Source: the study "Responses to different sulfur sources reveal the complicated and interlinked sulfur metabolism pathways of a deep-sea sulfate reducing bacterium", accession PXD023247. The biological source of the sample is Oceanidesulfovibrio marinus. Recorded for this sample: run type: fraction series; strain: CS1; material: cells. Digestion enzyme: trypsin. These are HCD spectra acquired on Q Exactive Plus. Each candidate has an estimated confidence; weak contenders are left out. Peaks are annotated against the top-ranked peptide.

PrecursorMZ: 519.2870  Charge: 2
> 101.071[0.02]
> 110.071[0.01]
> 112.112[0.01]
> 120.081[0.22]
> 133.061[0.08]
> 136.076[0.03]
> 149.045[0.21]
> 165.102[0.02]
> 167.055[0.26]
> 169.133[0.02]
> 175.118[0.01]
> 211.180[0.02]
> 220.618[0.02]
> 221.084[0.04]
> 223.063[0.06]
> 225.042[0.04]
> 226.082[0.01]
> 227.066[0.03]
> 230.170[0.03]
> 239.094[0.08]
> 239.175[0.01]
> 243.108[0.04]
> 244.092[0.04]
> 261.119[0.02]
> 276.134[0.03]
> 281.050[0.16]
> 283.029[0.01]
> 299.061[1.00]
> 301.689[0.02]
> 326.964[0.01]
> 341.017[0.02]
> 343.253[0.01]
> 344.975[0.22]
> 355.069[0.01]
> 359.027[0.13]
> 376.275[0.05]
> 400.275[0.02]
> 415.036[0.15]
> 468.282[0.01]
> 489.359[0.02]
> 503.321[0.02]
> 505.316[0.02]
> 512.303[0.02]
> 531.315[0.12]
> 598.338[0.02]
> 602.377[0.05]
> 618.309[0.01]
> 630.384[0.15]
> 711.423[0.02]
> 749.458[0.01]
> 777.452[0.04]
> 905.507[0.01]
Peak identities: 133.061 y1 +N, 261.119 y2 +Q, 343.253 b1 +[TMT6plex]-L, 400.275 b2 +G, 531.315 b3 +M, 630.384 b4 +V, 777.452 b5 +F, 905.507 b6 +Q, 243.108 y2-18, 244.092 y2-17, 503.321 a3, 749.458 a5, 101.071 immonium Q, 120.081 immonium F, 230.170 whole tag
ID: [TMT6plex]-LGMVFQN, firm
PTMs: a TMT 6/10/11-plex tag on the N-terminus | Chemical formula: C44[13C]4H77N10[15N]O12S | Monoisotopic mass: 1036.5578 Da | Precursor error: +1.5 ppm | Explained intensity: 23% | Source protein: Glycine betaine/L-proline ABC transporter ATP-binding protein (DQK91_00750, A0A6P1ZPP9) | Taxon: Oceanidesulfovibrio marinus | Order not shown by the fragments: none